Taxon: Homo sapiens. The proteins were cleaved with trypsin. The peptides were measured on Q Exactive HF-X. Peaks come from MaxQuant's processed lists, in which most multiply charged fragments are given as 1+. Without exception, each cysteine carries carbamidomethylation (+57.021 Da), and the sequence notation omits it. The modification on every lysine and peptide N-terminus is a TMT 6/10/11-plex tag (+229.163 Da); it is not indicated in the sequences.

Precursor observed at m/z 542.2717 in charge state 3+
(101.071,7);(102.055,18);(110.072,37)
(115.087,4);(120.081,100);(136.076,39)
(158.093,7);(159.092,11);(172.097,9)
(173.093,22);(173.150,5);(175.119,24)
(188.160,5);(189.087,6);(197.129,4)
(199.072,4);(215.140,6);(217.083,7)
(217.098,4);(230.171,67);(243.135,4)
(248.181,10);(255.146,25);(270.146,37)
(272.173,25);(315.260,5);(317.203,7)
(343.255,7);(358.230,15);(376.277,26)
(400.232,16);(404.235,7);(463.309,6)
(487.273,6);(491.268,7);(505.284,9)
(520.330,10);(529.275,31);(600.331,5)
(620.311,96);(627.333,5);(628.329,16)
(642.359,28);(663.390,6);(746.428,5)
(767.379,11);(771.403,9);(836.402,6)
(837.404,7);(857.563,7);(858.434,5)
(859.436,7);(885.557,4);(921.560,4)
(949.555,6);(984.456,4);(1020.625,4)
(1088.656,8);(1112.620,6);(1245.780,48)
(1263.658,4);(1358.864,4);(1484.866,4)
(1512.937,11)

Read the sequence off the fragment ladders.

With a charge of 3+, the precursor at m/z 542.2717 amounts to 1623.793 Da as a neutral molecule.

y series, reading in from the C-terminus, initial value water plus a proton (19.018):
y1 175.119: +156.101 = R
y2 272.173: +97.054 = P
y3 400.232: +128.059 = Q
y4 529.275: +129.043 = E
y5 642.359: +113.084 = L/I
y6 771.403: +129.044 = E
y7 858.434: +87.031 = S
Remaining mass between the last y ion and MH+: 766.37 = unidentified residues

b ladder, starting at 1.007 for a proton, read from the N-terminus:
b1 317.203: +316.196 = S with the terminal +229.16
b2 404.235: +87.032 = S
b3 505.284: +101.049 = T
b4 620.311: +115.027 = D
b5 767.379: +147.068 = F

The matched sequence, SSTDFSELEQPR, has a theoretical mass of 1623.794 Da. The ladders do not distinguish L from I.

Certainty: 99%
Labelled peaks:
101.071  imm(Q)
102.055  imm(E)
120.081  imm(F)
158.093  y1-NH3
175.119  y1
189.087  ST internal
199.072  TD-H2O internal
215.140  EL-CO internal
217.083  TD internal
230.171  intact tag
243.135  EL internal
255.146  y2-NH3
272.173  y2
317.203  b1
400.232  y3
404.235  b2
487.273  b3-H2O
505.284  b3
529.275  y4
620.311  b4
642.359  y5
767.379  b5
771.403  y6
836.402  b6-H2O
858.434  y7